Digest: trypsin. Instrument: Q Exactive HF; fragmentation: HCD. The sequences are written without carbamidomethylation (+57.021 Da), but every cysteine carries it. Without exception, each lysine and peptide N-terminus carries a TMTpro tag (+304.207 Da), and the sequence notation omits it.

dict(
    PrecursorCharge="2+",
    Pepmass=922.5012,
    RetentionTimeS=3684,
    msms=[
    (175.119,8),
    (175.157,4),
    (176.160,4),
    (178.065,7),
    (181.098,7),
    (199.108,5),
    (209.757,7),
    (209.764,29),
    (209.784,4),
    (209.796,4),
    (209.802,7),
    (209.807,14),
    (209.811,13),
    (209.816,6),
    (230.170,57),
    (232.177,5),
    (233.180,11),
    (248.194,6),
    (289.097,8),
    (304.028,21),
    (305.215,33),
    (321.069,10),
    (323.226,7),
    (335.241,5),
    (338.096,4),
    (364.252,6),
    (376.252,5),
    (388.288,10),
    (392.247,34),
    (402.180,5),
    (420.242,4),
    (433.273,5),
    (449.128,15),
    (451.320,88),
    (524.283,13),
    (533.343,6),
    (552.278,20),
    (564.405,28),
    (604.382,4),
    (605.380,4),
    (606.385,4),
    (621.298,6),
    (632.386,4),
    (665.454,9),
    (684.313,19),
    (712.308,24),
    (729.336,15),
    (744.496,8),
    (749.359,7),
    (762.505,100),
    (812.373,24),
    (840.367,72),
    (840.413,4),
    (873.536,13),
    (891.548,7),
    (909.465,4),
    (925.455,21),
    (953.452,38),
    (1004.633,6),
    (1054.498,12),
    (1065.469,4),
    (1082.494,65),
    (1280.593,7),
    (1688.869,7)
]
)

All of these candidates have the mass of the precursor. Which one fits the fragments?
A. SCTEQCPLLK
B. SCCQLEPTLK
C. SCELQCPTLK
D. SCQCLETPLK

Option B: SCCQLEPTLK. Matched ions (b and y): 5 for A, 13 for B, 8 for C and 11 for D.

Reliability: 99%
Ions assigned: 181.098: internal PT-H2O, 199.108: internal PT, 289.097: internal CQ, 305.215: whole tag, 321.069: internal CC, 364.252: a1, 392.247: b1, 402.180: internal CQL, 449.128: internal CCQ, 451.320: y1, 524.283: a2, 552.278: b2, 564.405: y2, 665.454: y3, 684.313: a3, 712.308: b3, 744.496: y4-H2O, 762.505: y4, 812.373: a4, 840.367: b4, 873.536: y5-H2O, 891.548: y5, 925.455: a5, 953.452: b5, 1004.633: y6, 1054.498: a6, 1065.469: b6-NH3, 1082.494: b6, 1280.593: b8